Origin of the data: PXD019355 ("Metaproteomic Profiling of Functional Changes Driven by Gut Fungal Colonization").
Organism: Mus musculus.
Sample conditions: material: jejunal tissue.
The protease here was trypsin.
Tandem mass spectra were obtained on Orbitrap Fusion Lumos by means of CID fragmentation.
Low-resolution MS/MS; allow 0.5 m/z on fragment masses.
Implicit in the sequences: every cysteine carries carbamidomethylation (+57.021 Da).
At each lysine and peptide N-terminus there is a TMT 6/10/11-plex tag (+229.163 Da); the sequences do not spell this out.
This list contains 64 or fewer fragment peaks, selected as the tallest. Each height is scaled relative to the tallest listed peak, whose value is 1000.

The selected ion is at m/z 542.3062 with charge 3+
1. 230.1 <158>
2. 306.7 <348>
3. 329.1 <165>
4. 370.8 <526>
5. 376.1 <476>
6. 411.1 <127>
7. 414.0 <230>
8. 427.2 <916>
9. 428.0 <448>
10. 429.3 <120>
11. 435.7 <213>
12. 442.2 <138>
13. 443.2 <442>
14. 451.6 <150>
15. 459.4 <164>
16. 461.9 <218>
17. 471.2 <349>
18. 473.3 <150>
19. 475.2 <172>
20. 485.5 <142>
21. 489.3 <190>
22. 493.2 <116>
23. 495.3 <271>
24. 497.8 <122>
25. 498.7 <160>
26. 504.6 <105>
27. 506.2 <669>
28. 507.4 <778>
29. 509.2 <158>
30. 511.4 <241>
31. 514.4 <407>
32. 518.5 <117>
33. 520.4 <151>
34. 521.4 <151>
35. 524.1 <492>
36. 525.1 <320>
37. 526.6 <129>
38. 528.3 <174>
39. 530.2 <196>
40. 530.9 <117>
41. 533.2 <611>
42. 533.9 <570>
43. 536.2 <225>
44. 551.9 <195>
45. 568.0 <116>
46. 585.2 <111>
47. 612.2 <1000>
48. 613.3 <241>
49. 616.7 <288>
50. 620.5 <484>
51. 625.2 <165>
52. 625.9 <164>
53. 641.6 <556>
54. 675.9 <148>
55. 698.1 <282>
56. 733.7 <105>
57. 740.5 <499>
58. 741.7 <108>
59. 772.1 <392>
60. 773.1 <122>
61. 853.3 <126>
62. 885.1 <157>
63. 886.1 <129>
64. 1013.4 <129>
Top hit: IGQLVLCPPDQR
Certainty: confident
Close rivals: none close
Modifications: only the fixed ones
Precursor error: -0.1 ppm
Share of listed intensity explained: 31%
Cleavages seen: 5 of 11
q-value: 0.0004
Precursor neutral mass: 1623.897 Da
Order taken from the database: I1-Q3, P8-R12
Peak assignments:
306.7 y5^2+
427.2 b6^2+
443.2 y7^2+
493.2 y8^2+
507.4 b7^2+
528.3 b3
612.2 y5
641.6 y11^2+ or b4
740.5 b5
741.7 b5 13C
772.1 y6
773.1 y6 13C